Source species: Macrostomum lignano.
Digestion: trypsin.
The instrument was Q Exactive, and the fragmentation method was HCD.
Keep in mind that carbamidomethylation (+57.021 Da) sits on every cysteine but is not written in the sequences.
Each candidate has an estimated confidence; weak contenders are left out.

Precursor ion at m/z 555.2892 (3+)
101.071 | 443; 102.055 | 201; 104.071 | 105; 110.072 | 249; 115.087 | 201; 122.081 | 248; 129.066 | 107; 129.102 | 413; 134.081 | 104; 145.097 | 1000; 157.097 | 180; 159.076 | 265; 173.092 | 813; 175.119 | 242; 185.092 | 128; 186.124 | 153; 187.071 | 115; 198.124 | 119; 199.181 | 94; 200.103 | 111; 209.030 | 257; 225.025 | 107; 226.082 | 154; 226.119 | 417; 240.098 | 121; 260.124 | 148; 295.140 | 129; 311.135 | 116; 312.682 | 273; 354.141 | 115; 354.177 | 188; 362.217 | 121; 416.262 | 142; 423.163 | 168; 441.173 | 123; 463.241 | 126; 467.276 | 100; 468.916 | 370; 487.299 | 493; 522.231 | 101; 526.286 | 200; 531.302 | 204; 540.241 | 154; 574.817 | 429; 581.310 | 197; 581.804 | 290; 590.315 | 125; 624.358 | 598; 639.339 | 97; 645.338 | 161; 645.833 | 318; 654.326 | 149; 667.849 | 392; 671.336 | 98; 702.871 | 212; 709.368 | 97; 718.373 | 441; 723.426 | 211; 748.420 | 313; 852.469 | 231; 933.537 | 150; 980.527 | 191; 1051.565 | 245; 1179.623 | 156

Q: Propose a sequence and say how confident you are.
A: TASPQQAQEVHAQLR 99%

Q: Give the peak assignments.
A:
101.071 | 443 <Q immonium>; 102.055 | 201 <E immonium>; 104.071 | 105 <?>; 110.072 | 249 <H immonium>; 115.087 | 201 <?>; 122.081 | 248 <?>; 129.066 | 107 <?>; 129.102 | 413 <?>; 134.081 | 104 <?>; 145.097 | 1000 <a2>; 157.097 | 180 <internal SP-CO>; 159.076 | 265 <internal AS>; 173.092 | 813 <b2>; 175.119 | 242 <y1>; 185.092 | 128 <internal SP>; 186.124 | 153 <?>; 187.071 | 115 <?>; 198.124 | 119 <internal PQ-CO>; 199.181 | 94 <?>; 200.103 | 111 <internal QA>; 209.030 | 257 <?>; 225.025 | 107 <?>; 226.082 | 154 <?>; 226.119 | 417 <internal PQ>; 240.098 | 121 <?>; 260.124 | 148 <b3>; 295.140 | 129 <?>; 311.135 | 116 <?>; 312.682 | 273 <y5++>; 354.141 | 115 <?>; 354.177 | 188 <internal PQQ>; 362.217 | 121 <y6++>; 416.262 | 142 <y3>; 423.163 | 168 <?>; 441.173 | 123 <?>; 463.241 | 126 <?>; 467.276 | 100 <?>; 468.916 | 370 <y12+++>; 487.299 | 493 <y4>; 522.231 | 101 <?>; 526.286 | 200 <y9++>; 531.302 | 204 <?>; 540.241 | 154 <?>; 574.817 | 429 <?>; 581.310 | 197 <y10-H2O++>; 581.804 | 290 <y10-NH3++>; 590.315 | 125 <y10++>; 624.358 | 598 <y5>; 639.339 | 97 <?>; 645.338 | 161 <y11-H2O++>; 645.833 | 318 <y11-NH3++>; 654.326 | 149 <?>; 667.849 | 392 <?>; 671.336 | 98 <?>; 702.871 | 212 <y12++>; 709.368 | 97 <?>; 718.373 | 441 <?>; 723.426 | 211 <y6>; 748.420 | 313 <?>; 852.469 | 231 <y7>; 933.537 | 150 <?>; 980.527 | 191 <y8>; 1051.565 | 245 <y9>; 1179.623 | 156 <y10>